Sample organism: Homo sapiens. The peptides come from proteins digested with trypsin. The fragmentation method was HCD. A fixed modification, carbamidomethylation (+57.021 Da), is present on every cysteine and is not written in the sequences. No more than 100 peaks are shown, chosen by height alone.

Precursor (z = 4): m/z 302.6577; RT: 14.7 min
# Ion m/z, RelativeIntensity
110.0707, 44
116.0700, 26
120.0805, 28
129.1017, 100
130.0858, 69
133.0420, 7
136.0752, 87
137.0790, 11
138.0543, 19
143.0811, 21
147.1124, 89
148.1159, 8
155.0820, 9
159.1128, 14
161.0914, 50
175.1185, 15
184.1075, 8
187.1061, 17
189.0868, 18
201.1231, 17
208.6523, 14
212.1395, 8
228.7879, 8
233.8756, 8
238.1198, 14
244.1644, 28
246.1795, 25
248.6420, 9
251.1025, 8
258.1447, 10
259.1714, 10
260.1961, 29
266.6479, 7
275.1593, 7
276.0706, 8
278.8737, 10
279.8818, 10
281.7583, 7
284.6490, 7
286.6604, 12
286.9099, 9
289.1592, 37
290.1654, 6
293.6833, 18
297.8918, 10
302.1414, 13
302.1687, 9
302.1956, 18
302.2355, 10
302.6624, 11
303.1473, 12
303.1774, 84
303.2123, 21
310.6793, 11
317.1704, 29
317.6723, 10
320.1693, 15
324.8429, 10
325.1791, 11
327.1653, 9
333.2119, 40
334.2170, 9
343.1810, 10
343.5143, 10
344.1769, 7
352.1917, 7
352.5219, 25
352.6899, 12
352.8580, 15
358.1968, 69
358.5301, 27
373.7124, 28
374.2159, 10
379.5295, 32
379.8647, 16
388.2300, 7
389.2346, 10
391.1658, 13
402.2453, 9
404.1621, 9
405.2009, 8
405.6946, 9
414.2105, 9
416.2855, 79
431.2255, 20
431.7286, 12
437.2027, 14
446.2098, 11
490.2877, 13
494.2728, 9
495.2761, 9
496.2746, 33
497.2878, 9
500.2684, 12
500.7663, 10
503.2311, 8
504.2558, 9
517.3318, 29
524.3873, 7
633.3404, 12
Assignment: AM[Oxidation]KDIHYSVK 0.99
Modified residues: oxidation on M2
Monoisotopic mass: 1206.6067 Da
Precursor error: -4.1 ppm
Intensity explained: 39%
Source protein: Ribosome maturation protein SBDS (SBDS, Q9Y3A5)
Species: Homo sapiens
Measured neutral mass: 1206.602 Da
Ions assigned: 110.0707 imm. H, 129.1017 y(1)-H2O, 130.0858 y(1)-NH3, 136.0752 imm. Y, 137.0790 imm. Y iso1, 147.1124 y(1), 148.1159 y(1) iso1, 155.0820 b(2)-CH4SO, 238.1198 b(6)^3, 246.1795 y(2), 248.6420 y(4)^2, 286.6604 p-CH4SO^4, 286.9099 p-CH4SO^4 iso1, 317.1704 y(5)^2, 317.6723 y(5)^2 iso1, 333.2119 y(3), 334.2170 y(3) iso1, 373.7124 y(6)^2, 374.2159 y(6)^2 iso1, 379.5295 y(9)^3, 379.8647 y(9)^3 iso1, 391.1658 int(M[Oxidation]KD), 414.2105 int(IHY), 431.2255 y(7)^2, 431.7286 y(7)^2 iso1, 494.2728 int(KDIH), 496.2746 y(4)